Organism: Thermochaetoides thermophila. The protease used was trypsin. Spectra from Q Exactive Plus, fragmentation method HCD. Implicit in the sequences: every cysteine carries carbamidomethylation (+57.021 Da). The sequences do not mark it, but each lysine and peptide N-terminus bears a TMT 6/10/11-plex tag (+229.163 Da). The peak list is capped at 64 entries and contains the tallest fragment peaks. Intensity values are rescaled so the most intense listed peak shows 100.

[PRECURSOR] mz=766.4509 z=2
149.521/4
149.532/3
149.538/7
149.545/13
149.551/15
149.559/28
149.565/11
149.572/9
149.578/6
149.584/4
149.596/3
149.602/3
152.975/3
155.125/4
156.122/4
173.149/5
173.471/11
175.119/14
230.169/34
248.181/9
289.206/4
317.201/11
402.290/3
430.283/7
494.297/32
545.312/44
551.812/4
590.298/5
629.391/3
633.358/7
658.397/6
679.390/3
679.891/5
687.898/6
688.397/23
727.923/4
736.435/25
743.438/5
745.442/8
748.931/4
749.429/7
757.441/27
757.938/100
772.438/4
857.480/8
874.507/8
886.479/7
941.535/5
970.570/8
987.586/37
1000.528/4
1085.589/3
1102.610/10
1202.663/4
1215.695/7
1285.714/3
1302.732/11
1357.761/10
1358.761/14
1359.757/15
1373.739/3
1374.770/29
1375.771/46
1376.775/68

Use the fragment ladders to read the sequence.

The 2+ precursor ion, m/z 766.4509, has neutral mass 1530.887 Da.

Here is the y series, read from the C-terminus and starting from water plus a proton (19.018):
y1 175.119: +156.101 = R
y 874.507: +699.388 = a gap that this step does not resolve
y 987.586: +113.079 = L/I
y 1102.610: +115.024 = D
y 1215.695: +113.085 = L/I
Last y ion to whole peptide (MH+): 316.20 = S with the terminal +229.16

From a start of one proton (1.007), the b ions read from the N-terminal end:
b1 317.201: +316.194 = S with the terminal +229.16
b2 430.283: +113.082 = L/I
b3 545.312: +115.029 = D
b4 658.397: +113.085 = L/I
b5 772.438: +114.041 = N
b6 886.479: +114.041 = N
b7 1000.528: +114.049 = N
Last b -> MH+ - H2O (whole peptide): 513.36 = perhaps K(+229.16) + R (order unknown)

Given the precursor mass, the b ion at 1000.528 and the y ion at 175.119 break bonds that are 357.25 apart: K(+229.16)

SLDINNNKR is the matched peptide, and its calculated mass is 1530.888 Da. The ladders do not distinguish L from I.

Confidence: very strong, 99%
What each peak is: 175.12 y1+, 874.51 y5+, 987.59 y6+, 494.30 y6++, 1102.61 y7+, 551.81 y7++, 1215.70 y8+, 317.20 b1+, 430.28 b2+, 545.31 b3+, 658.40 b4+, 772.44 b5+, 886.48 b6+, 1000.53 b7+, 1357.76 b8+, 679.39 b8++, 629.39 y3-NH3+, 743.44 y4-NH3+, 857.48 y5-NH3+, 970.57 y6-NH3+, 1085.59 y7-NH3+, 289.21 a1+, 402.29 a2+, 757.44 prec-H2O++, 757.94 prec-NH3++, 230.17 tag ion, 679.89 b8++ isotope, 1358.76 b8+ isotope, 1359.76 b8+ 2nd isotope